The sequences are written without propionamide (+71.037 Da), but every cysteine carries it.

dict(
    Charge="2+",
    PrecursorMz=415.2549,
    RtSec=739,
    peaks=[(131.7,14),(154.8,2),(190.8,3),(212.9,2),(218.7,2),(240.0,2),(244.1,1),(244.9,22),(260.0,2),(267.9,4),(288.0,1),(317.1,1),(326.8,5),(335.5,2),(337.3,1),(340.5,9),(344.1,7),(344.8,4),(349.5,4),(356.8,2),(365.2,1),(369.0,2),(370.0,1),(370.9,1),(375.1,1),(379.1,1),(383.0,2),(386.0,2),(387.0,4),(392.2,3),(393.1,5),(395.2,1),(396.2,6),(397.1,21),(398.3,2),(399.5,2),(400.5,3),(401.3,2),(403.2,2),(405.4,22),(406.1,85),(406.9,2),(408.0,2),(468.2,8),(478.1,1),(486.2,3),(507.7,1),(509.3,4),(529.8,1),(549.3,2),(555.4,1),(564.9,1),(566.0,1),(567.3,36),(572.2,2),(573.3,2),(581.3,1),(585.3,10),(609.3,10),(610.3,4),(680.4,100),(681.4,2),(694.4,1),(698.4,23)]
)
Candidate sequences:
- EKEVVLL	0.95
PTMs: none
Theoretical neutral mass: 828.4957 Da
Precursor error: -0.5 ppm
Cleavages seen: 4 of 6
Peak identities: 131.7 is y1, 244.9 is y2, 344.1 is y3, 387.0 is b3, 486.2 is b4, 585.3 is b5, 698.4 is b6, 468.2 is b4-H2O, 567.3 is b5-H2O, 680.4 is b6-H2O, 406.1 is precursor-H2O^2+, 681.4 is b6-H2O 13C

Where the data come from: Sample source (organism): Homo sapiens. Experimental condition: material: nucleus pulposus tissue; extract: total protein (RIPA and 2% SDS), SDS-PAGE pre-fractionated. Proteolysis was carried out with trypsin. Fragmentation: CID; instrument: LTQ Orbitrap Velos. Fragments were measured at unit resolution, so match them within 0.5 m/z.